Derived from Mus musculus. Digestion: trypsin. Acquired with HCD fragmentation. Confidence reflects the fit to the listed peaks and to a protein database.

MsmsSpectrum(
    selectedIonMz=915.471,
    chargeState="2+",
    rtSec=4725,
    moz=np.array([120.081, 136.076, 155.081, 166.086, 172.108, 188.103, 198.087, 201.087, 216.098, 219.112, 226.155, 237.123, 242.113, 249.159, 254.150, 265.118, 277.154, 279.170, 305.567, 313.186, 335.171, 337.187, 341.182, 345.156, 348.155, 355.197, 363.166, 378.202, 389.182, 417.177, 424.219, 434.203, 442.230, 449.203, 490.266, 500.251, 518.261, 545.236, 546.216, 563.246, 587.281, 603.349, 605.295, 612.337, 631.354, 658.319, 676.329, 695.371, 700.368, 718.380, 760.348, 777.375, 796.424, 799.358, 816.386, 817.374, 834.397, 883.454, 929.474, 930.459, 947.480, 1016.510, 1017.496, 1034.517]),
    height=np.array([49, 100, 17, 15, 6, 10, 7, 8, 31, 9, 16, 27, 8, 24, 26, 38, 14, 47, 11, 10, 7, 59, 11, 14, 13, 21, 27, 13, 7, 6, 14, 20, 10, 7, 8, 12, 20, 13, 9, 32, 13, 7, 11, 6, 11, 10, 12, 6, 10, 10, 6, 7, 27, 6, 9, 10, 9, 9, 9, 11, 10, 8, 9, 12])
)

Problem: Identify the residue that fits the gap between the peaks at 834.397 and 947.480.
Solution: Observed difference: 113.083. Matching residue: leucine or isoleucine (L/I). Residue mass: 113.084.

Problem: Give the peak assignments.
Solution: 166.086 is y1, 279.170 is y2, 442.230 is y3, 796.424 is y7, 883.454 is y8, 216.098 is b2, 363.166 is b3, 434.203 is b4, 563.246 is b5, 676.329 is b6, 777.375 is b7, 834.397 is b8, 947.480 is b9, 1034.517 is b10, 198.087 is b2-H2O, 345.156 is b3-H2O, 417.177 is b4-NH3, 545.236 is b5-H2O, 546.216 is b5-NH3, 658.319 is b6-H2O, 760.348 is b7-NH3, 816.386 is b8-H2O, 817.374 is b8-NH3, 929.474 is b9-H2O, 930.459 is b9-NH3, 1016.510 is b10-H2O, 1017.496 is b10-NH3, 188.103 is a2, 335.171 is a3, 155.081 is internal PG, 201.087 is internal AE, 219.112 is internal FA, 237.123 is internal TY-CO, 242.113 is internal SPG, 249.159 is internal YL-CO, 254.150 is internal PGV, 265.118 is internal TY, 277.154 is internal YL, 341.182 is internal SPGV, 348.155 is internal FAE, 355.197 is internal GLSP, 378.202 is internal TYL, 449.203 is internal TFAE, 518.261 is internal PGVTY, 120.081 is immonium F, 136.076 is immonium Y

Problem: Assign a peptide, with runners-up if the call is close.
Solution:
1. NTFAEITGLSPGVTYLF, probability 99%